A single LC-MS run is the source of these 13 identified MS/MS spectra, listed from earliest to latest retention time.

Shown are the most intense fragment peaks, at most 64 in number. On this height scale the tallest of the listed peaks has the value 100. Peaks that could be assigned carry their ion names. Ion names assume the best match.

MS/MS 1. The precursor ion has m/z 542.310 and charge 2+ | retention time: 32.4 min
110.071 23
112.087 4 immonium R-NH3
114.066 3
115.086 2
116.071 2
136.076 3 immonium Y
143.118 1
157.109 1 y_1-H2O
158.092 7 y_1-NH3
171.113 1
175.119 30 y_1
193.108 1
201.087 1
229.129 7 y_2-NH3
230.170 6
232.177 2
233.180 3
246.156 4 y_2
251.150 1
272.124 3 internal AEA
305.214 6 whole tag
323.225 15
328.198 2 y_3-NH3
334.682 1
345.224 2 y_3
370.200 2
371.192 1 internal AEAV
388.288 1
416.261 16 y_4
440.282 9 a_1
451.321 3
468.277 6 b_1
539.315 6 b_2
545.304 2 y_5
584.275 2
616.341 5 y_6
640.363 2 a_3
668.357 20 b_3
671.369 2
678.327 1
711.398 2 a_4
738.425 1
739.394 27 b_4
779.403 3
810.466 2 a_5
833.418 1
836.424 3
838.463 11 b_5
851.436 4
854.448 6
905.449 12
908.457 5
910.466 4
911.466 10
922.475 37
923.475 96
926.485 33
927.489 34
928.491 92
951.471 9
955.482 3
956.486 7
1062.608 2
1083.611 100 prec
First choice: [+304.2071]-YAEAVAR, probability 0.99
Mods: a TMTpro tag on the N-terminus; Formula: C42[13C]7H79N11[15N]2O14; Monoisotopic mass: 1082.6045 Da; From protein: Phosphoglycerate kinase 1 (Pgk1, P16617); Species: Rattus norvegicus; Order taken from the database: none

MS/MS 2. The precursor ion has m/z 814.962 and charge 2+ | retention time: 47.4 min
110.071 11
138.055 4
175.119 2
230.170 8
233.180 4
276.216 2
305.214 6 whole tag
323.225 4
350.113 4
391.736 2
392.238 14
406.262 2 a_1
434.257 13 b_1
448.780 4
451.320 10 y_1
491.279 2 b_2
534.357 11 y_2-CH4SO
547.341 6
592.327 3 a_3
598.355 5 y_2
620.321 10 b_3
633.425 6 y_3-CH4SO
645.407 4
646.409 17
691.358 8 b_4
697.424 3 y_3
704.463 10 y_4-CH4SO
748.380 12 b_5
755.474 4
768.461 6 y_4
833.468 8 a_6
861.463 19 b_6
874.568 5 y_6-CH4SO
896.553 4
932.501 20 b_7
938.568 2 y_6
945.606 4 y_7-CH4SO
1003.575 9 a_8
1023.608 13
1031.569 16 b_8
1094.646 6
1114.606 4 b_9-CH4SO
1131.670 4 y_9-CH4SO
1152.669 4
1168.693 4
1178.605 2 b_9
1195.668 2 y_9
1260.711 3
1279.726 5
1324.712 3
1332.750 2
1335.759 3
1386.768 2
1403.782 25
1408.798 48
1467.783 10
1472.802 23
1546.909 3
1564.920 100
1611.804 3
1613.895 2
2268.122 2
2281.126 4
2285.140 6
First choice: [+304.2071]-EGEAGIAVM[+15.9949]K[+304.2071], probability 0.99
Mods: a TMTpro tag on the N-terminus, oxidation on M9 and a TMTpro tag on K10; Formula: C58[13C]14H123N13[15N]4O22S; Monoisotopic mass: 1627.9100 Da; Order taken from the database: none

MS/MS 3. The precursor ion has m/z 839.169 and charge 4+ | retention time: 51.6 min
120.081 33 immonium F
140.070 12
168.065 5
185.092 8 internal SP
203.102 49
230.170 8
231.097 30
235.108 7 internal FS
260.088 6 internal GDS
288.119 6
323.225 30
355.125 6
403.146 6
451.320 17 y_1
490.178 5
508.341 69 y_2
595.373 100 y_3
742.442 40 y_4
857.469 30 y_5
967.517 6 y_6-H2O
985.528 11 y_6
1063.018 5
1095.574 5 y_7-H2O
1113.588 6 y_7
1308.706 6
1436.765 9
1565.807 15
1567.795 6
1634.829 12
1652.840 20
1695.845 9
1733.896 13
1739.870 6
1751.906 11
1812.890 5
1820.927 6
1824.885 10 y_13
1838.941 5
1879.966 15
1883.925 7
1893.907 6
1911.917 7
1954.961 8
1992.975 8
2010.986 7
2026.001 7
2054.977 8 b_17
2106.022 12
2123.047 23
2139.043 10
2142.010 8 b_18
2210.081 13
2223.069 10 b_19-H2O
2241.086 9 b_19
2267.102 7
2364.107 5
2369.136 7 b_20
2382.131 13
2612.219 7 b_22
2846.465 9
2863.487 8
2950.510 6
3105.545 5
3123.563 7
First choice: [+304.2071]-TEGDSPAAALSPQMHQESVQQDFSGK[+304.2071], probability 0.90
Mods: a TMTpro tag on the N-terminus and a TMTpro tag on K26; Formula: C130[13C]14H227N35[15N]4O50S; Monoisotopic mass: 3352.6491 Da; Order taken from the database: T1-Q13, M14-E17

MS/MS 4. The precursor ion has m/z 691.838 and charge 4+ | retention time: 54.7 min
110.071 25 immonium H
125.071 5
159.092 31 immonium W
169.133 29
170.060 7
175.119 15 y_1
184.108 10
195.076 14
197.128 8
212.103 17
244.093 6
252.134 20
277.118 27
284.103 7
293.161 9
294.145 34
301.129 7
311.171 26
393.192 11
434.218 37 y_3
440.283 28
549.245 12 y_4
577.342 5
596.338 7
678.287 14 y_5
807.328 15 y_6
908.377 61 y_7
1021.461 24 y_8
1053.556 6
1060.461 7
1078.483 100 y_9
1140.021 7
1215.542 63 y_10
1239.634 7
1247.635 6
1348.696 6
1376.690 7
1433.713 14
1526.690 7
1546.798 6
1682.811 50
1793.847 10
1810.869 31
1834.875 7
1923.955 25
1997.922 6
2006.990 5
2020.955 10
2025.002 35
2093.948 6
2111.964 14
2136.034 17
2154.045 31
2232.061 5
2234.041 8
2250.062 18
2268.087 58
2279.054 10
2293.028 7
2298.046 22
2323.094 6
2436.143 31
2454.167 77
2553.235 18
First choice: [+304.2071]-NPVWNETLQYHGITEEDMQR, probability 0.90
Mods: a TMTpro tag on the N-terminus; Formula: C114[13C]7H183N31[15N]2O39S; Monoisotopic mass: 2763.3247 Da; From protein: Rabphilin-3A (Rph3a, P47709); Species: Rattus norvegicus; Order taken from the database: N1-Y10, M18-Q19

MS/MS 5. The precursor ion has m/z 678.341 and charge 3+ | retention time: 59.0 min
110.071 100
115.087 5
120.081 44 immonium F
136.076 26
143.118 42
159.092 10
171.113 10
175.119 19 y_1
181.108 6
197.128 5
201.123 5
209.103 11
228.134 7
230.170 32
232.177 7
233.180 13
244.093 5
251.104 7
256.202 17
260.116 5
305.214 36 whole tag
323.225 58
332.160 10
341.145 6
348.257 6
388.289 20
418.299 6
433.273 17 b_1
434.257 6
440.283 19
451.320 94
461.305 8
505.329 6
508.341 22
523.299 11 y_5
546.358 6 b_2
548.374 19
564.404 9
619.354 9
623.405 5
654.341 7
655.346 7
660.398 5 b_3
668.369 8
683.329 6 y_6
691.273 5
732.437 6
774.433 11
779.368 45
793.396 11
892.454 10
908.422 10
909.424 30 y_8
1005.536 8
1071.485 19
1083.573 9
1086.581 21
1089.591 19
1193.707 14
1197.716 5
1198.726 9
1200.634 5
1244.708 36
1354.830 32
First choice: [+304.2071]-QLNTTFDPEC[+57.0215]PGPPR, probability 0.90
Mods: a TMTpro tag on the N-terminus and carbamidomethylation on C10; Formula: C82[13C]7H138N22[15N]2O28S; Monoisotopic mass: 2032.0009 Da; From protein: Phosphoinositide phospholipase C (Plcd3, A0ABK0LMR7); Species: Rattus norvegicus; Order taken from the database: T4-D7, P8-E9, P11-P14

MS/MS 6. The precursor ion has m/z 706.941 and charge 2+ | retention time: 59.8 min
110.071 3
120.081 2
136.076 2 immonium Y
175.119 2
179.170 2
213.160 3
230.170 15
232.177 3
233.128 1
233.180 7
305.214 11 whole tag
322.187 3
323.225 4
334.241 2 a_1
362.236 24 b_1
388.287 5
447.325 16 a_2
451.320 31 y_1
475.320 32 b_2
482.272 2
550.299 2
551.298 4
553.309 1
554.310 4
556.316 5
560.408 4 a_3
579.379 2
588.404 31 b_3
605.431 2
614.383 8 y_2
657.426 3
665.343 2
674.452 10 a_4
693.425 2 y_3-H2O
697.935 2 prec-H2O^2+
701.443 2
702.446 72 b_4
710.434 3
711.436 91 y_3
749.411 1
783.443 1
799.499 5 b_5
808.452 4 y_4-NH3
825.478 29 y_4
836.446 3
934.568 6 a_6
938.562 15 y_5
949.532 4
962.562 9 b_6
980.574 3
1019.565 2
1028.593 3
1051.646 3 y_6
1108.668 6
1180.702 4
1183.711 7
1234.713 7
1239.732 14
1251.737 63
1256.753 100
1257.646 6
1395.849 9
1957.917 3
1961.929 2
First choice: [+304.2071]-GILNPYK[+304.2071], probability 0.99
Mods: a TMTpro tag on the N-terminus and a TMTpro tag on K7; Formula: C54[13C]14H111N11[15N]4O16; Monoisotopic mass: 1411.8684 Da; From protein: D-2-hydroxyglutarate dehydrogenase, mitochondrial (D2hgdh, P84850); Species: Rattus norvegicus; Order taken from the database: none

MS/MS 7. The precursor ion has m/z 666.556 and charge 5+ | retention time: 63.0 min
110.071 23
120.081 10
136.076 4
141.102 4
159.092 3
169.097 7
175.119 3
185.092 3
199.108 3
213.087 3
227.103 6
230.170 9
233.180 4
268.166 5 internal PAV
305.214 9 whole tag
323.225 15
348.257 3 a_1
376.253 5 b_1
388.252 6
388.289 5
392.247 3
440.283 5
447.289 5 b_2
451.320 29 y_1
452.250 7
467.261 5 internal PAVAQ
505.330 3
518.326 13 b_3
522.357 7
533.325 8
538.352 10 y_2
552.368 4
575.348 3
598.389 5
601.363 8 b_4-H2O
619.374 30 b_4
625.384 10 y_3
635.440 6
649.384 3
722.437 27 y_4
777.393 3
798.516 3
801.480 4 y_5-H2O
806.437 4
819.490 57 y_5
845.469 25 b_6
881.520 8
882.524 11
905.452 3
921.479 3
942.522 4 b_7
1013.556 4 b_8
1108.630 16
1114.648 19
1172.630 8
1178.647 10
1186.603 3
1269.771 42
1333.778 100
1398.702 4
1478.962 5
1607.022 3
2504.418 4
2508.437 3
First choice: [+304.2071]-AAATPEPAVAQPDSTALEGATGQAPPSSK[+304.2071], probability 0.90
Mods: a TMTpro tag on the N-terminus and a TMTpro tag on K29; Formula: C131[13C]14H236N34[15N]4O50; Monoisotopic mass: 3327.7444 Da; From protein: CaM kinase-like vesicle-associated protein (Camkv, Q63092); Species: Rattus norvegicus; Order taken from the database: P5-E6, V9-A24

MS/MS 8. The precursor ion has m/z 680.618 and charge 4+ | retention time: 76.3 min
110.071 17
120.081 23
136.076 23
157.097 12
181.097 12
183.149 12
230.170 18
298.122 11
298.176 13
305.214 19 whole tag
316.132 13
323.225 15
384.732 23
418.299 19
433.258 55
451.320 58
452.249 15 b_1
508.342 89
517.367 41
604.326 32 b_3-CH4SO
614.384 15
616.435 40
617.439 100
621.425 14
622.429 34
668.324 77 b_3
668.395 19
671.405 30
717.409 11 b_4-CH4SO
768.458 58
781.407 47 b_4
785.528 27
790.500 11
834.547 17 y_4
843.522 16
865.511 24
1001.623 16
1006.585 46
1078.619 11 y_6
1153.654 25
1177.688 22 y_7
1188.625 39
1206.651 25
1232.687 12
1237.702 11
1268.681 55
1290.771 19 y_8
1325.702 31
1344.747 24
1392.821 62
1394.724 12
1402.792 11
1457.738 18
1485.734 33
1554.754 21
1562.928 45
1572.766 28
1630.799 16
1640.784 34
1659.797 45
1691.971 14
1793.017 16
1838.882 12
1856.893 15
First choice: [+304.2071]-M[+15.9949]TDIM[+15.9949]TEGITIVEDINK[+304.2071]R, probability 0.90
Mods: a TMTpro tag on the N-terminus, oxidation on M1, oxidation on M5 and a TMTpro tag on K17; Formula: C103[13C]14H201N25[15N]4O39S2; Monoisotopic mass: 2718.4429 Da; From protein: Syntaxin-binding protein 1 (Stxbp1, P61765); Species: Rattus norvegicus; Order taken from the database: T2-D3, M5-T10, E13-D14, I15-R18

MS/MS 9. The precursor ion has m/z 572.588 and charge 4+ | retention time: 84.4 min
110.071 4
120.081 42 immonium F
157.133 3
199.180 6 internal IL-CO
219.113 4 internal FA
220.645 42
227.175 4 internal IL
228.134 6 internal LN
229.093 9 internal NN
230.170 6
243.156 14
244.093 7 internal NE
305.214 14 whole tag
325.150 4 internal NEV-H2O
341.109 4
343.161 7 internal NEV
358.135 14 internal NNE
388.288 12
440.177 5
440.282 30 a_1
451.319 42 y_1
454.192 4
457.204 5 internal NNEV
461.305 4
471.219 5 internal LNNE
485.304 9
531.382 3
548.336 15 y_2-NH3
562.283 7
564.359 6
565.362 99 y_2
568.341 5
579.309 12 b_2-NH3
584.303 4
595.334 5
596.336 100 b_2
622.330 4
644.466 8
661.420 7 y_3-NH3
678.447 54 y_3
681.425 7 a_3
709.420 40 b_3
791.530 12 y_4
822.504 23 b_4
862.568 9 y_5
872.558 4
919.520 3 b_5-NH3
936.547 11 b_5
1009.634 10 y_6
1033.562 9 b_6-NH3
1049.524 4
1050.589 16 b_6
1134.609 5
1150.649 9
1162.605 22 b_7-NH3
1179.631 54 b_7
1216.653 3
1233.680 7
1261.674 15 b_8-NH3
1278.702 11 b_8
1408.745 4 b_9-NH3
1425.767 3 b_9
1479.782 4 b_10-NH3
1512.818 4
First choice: [+304.2071]-YQILNNEVFAILNK[+304.2071], probability 0.99
Mods: a TMTpro tag on the N-terminus and a TMTpro tag on K14; Formula: C94[13C]14H173N21[15N]4O28; Monoisotopic mass: 2286.3233 Da; From protein: Cytoplasmic FMR1-interacting protein (Cyfip2, A0A0G2JT63); Species: Rattus norvegicus; Order taken from the database: Y1-Q2

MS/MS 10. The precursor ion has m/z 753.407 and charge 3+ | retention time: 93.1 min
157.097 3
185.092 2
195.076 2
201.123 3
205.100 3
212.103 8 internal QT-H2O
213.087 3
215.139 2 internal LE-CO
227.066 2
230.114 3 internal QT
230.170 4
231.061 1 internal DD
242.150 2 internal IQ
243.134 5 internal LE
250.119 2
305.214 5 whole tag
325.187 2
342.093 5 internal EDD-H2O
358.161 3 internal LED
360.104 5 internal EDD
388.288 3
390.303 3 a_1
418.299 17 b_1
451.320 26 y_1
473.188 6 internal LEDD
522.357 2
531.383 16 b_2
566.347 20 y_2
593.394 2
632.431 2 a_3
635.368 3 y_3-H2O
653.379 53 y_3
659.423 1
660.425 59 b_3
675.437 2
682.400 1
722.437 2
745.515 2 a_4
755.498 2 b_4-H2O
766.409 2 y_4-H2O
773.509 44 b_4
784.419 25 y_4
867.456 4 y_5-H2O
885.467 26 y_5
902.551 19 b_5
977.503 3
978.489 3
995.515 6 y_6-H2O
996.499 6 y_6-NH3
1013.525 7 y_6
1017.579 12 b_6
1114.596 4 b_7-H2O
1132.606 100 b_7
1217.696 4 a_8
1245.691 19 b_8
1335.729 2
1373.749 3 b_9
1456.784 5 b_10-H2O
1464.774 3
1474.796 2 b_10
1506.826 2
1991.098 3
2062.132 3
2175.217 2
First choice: [+304.2071]-ILELEDDIQTMSDK[+304.2071], probability 0.99
Mods: a TMTpro tag on the N-terminus and a TMTpro tag on K14; Formula: C85[13C]14H166N18[15N]4O34S; Monoisotopic mass: 2257.2009 Da; From protein: Calcium-binding and coiled-coil domain-containing protein 1 (Calcoco1, Q66HR5); Species: Rattus norvegicus; Order taken from the database: none

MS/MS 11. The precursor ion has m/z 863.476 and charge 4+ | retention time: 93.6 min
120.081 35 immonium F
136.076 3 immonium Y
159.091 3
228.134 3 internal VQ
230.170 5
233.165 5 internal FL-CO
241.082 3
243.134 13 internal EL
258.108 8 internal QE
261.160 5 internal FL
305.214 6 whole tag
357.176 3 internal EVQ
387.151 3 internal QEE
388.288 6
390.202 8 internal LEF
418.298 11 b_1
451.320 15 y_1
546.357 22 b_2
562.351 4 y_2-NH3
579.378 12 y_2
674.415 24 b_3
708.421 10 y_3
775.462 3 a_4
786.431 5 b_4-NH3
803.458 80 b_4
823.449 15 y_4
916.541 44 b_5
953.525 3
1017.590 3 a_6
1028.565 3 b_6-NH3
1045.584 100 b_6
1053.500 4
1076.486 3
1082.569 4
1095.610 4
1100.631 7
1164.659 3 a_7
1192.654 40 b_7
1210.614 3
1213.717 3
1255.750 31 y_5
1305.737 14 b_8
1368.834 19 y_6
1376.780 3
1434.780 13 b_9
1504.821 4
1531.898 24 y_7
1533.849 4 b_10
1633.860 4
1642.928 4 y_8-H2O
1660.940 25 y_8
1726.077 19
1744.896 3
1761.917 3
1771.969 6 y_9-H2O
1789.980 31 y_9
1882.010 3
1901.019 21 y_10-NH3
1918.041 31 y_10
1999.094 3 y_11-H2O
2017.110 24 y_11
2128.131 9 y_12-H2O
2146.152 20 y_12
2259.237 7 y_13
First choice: [+304.2071]-LQQELEFLEVQEEYIK[+304.2071]DEQK[+304.2071], probability 0.99
Mods: a TMTpro tag on the N-terminus, a TMTpro tag on K16 and a TMTpro tag on K20; Formula: C137[13C]21H251N29[15N]6O49; Monoisotopic mass: 3449.8752 Da; From protein: 26S proteasome regulatory subunit 6B (Psmc4, Q63570); Species: Rattus norvegicus; Order taken from the database: none

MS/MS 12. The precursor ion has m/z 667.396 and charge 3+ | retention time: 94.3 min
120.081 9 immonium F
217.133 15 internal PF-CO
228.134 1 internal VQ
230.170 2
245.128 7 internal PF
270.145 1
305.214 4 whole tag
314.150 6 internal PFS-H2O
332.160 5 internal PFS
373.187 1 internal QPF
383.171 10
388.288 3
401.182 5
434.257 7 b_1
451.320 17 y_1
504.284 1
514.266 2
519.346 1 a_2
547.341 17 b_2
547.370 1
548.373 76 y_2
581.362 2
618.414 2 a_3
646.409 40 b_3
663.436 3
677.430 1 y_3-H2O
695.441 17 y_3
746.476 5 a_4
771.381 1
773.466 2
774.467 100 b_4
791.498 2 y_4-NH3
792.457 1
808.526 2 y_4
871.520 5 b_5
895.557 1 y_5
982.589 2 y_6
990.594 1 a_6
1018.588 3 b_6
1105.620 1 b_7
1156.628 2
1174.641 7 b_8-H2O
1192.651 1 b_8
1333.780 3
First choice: [+304.2071]-ELVQPFSSLFPK[+304.2071], probability 0.99
Mods: a TMTpro tag on the N-terminus and a TMTpro tag on K12; Formula: C83[13C]14H152N16[15N]4O24; Monoisotopic mass: 1999.1639 Da; From protein: dipeptidyl-peptidase IV (Dpp9, A0A8I6GBE0); Species: Rattus norvegicus; Order taken from the database: none

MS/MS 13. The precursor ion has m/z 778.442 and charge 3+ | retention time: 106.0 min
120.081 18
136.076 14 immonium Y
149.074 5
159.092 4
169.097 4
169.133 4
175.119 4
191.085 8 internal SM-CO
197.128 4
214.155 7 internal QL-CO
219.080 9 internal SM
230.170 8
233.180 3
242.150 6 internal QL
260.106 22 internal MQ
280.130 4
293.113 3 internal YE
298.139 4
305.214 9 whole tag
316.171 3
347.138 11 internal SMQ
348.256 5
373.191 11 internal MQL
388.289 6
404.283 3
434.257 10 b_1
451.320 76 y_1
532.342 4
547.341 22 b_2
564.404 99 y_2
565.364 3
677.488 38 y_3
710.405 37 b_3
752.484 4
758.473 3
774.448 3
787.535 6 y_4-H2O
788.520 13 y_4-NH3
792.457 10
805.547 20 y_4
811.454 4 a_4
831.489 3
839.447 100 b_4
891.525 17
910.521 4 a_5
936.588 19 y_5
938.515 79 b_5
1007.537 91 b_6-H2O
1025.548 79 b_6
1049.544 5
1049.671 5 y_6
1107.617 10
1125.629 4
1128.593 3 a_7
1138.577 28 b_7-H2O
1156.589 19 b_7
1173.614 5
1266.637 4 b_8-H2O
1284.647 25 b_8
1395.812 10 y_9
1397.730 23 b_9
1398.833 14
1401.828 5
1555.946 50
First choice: [+304.2071]-EIYEVSMQLMQILK[+304.2071], probability 0.99
Mods: a TMTpro tag on the N-terminus and a TMTpro tag on K14; Formula: C93[13C]14H179N19[15N]4O29S2; Monoisotopic mass: 2332.3032 Da; From protein: FRY microtubule binding protein (Fry, A0A096MKB4); Species: Rattus norvegicus; Order taken from the database: none

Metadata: Sampled organism(s): Rattus norvegicus. The sample: material: hippocampus; time: young adult (8 weeks old at start); tmt mix: ethanol gavage and water gavage rats; fraction: 19. The peptides result from digestion with trypsin. Run on Q Exactive HF.